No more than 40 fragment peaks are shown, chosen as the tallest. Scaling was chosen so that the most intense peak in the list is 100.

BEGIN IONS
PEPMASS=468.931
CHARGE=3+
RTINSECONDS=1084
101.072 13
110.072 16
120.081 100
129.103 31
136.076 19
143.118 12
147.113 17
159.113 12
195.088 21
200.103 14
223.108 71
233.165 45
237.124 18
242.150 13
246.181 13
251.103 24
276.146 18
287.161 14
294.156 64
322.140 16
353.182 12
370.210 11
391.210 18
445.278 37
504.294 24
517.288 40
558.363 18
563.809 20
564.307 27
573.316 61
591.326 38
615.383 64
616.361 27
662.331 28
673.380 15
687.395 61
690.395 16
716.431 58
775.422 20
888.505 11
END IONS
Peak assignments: 147.113 y1 +K, 662.331 y5, 775.422 y6 +I, 888.505 y7 +L, 129.103 y1-H2O, 563.809 y9-H2O++, 564.307 y9-NH3++, 233.165 a2, 370.210 LQQ internal, 101.072 imm. Q, 120.081 imm. F
Suggested sequence: FLQQLIEEKEK (90%)
Modifications: none; Monoisotopic mass: 1403.7660 Da; Share of listed intensity explained: 28%; Backbone bonds with an ion: 4 of 10; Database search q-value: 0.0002; Observed mass: 1403.771 Da; Stretches of unproven order: F1-Q4, E7-E10

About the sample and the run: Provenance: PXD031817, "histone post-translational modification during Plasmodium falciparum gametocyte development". organism=Plasmodium falciparum 3D7. Recorded for this sample: strain: 3D7; material: gametocytes; extract: acid-extracted histones, in-gel digest. The protease here was trypsin. For these measurements the instrument was Q Exactive Plus.